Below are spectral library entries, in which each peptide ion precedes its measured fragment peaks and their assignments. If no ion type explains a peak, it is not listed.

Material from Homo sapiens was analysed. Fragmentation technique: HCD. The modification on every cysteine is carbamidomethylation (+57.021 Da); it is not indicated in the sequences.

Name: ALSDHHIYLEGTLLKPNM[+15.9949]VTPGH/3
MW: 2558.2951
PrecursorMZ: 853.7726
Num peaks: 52
110.071 18 immonium H
156.076 54 y1
157.133 5 a2
185.128 3 b2
213.097 12 y2
242.185 8 LK internal
310.150 100 y3
359.140 3 PNM[+15.9949] internal
411.197 13 y4
434.702 9 y8(2+)
458.206 5 PNM[+15.9949]V internal
469.232 4 b8(2+)
496.250 6 a5
498.747 9 y9(2+)
524.243 13 b5
525.771 5 b9(2+)
559.253 13 PNM[+15.9949]VT internal
590.294 6 b10(2+)
611.824 3 y11(2+)
618.807 9 b11(2+)
633.310 4 a6
660.321 31 b12-H2O(2+)
661.304 19 b6
669.327 23 b12(2+)
716.862 12 b13-H2O(2+)
725.870 8 b13(2+)
774.387 21 b7
782.412 5 b14(2+)
792.402 4 y21(3+)
804.400 14 y8-CH4SO
832.442 23 precursor-CH4SO(3+)
847.767 12 precursor-H2O(3+)
850.385 5 y8-H2O
868.395 45 y8
894.986 3 b16(2+)
937.448 8 b8
950.008 8 y17(2+)
996.489 10 y9
1018.545 4 y18(2+)
1025.532 4 b18(2+)
1050.535 11 b9
1109.577 5 y10
1116.570 9 b20-H2O(2+)
1125.582 23 b20(2+)
1179.569 11 b10
1194.113 3 b22-NH3(2+)
1202.614 10 b22(2+)
1319.631 8 b12-H2O
1337.637 8 b12
1432.719 7 b13-H2O
1450.729 8 b13
1563.813 18 b14
Est. probability: 99%

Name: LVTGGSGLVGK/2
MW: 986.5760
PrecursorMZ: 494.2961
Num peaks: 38
72.081 39 immonium V
74.061 14 immonium T
84.081 4 immonium K-NH3
86.097 88 immonium L/I
129.102 9 y1-H2O
130.086 1 y1-NH3
131.082 2 TG-CO internal
141.066 1 TG-H2O internal
143.118 7 GL-CO internal
147.113 6 y1
159.077 5 TG internal
171.113 2 GL internal
173.129 5 VT-CO internal
185.165 100 a2
201.124 5 VT internal
204.134 13 y2
213.160 37 b2
272.160 2 y6-NH3(2+)
303.203 14 y3
314.208 2 b3
327.201 1 GLVG internal
379.216 1 y9-H2O(2+)
388.218 6 y9(2+)
416.288 1 y4
428.748 8 y10-H2O(2+)
473.303 2 y5
485.289 3 precursor-H2O(2+)
485.791 3 precursor-H2O(2+) isotope
544.307 4 a7
554.291 5 b7-H2O
560.335 4 y6
572.301 5 b7
617.364 9 y7
674.384 21 y8
757.415 4 y9-H2O
775.431 69 y9
857.481 2 y10-NH3
874.505 6 y10
Est. probability: 99%

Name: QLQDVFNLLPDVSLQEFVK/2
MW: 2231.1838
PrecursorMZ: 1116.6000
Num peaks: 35
214.156 2 a2
225.123 2 b2-NH3
242.149 5 b2
244.093 4 QD internal
343.161 8 QDV internal
353.183 10 b3-NH3
370.208 4 b3
375.205 3 FNL internal
393.249 2 y3
467.226 11 b4-H2O
468.209 28 b4-NH3
485.239 5 b4
522.294 4 y4
566.294 5 b5-H2O
567.277 20 b5-NH3
584.304 5 b5
650.356 4 y5
714.354 4 b6-NH3
763.438 4 y6
827.393 3 b7-H2O
828.394 3 b7-NH3
850.466 13 y7
940.502 3 b8-H2O
941.474 22 b8-NH3
949.545 7 y8
958.491 3 b8
1054.557 3 b9-NH3
1064.574 3 y9
1071.589 4 b9
1107.602 9 precursor-H2O(2+)
1161.615 100 y10
1274.703 34 y11
1387.782 12 y12
1501.807 8 y13
1648.901 12 y14
Est. probability: 99%

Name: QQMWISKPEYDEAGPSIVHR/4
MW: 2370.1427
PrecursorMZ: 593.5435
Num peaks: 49
101.071 13 a1
102.055 26 immonium E
104.053 25 immonium M
110.071 14 immonium H
127.086 8 GP-CO internal
129.066 8 AG internal
136.075 19 immonium Y
155.081 10 GP internal
159.091 46 immonium W
175.119 24 y1
216.134 26 SK internal
227.102 13 PE internal
240.098 38 b2-NH3
257.125 25 b2
290.132 21 MW-CO internal
312.177 23 y2
318.127 21 MW internal
354.711 100 y6(2+)
370.155 9 b3-H2O
371.137 24 b3-NH3
383.221 44 y7(2+)
388.166 10 b3
411.246 75 y3
418.740 12 y8(2+)
505.191 16 PEYD internal
524.331 37 y4
534.306 7 PSIVH internal
556.227 13 b4-H2O
557.215 35 b4-NH3
562.282 7 y15(3+)
589.035 9 precursor-H2O(4+)
589.286 16 precursor-NH3(4+)
611.361 68 y5
634.238 13 PEYDE internal
669.314 17 b5-H2O
694.816 14 b11-H2O(2+)
705.275 10 PEYDEA internal
708.415 73 y6
726.347 11 y13-H2O(2+)
735.353 54 y13(2+)
748.408 8 y7-NH3
759.336 25 b12-H2O(2+)
765.436 64 y7
799.397 9 y14(2+)
823.362 12 b14-H2O(2+)
836.477 22 y8
842.922 12 y15(2+)
899.464 11 y16(2+)
1090.504 9 b19-NH3(2+)
Est. probability: 99%